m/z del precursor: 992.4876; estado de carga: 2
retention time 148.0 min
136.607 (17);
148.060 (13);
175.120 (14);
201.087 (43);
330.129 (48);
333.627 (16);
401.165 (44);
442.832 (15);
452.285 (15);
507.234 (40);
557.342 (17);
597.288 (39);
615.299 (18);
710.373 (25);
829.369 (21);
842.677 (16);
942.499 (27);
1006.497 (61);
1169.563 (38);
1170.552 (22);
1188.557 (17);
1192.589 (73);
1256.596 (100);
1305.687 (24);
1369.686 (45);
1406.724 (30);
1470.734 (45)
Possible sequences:
1) AEEALTISYGSELIGM[Oxidation]QR [99%]
Formula: C84H138N22O31S; Mass error: -0.6 ppm; Cleavages seen: 10 of 17
Fragment annotation: 175.120 y_1; 201.087 b_2; 330.129 b_3; 401.165 b_4; 507.234 y_4; 597.288 b_6-H2O; 615.299 b_6; 710.373 b_7-H2O; 942.499 y_9-CH4SO; 1006.497 y_9; 1169.563 y_10; 1192.589 y_11-CH4SO; 1256.596 y_11; 1305.687 y_12-CH4SO; 1369.686 y_12; 1406.724 y_13-CH4SO; 1470.734 y_13

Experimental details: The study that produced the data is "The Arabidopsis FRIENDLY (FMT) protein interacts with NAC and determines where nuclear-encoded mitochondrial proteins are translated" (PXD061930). Sample species: Arabidopsis thaliana. Sample conditions: material: seedlings; time: 8 days growth, 6 h biotin labelling; medium: liquid medium; extract: streptavidin-purified biotinylated proteins, on-bead trypsin digest. Proteins were digested with trypsin. Source instrument: Q Exactive Plus.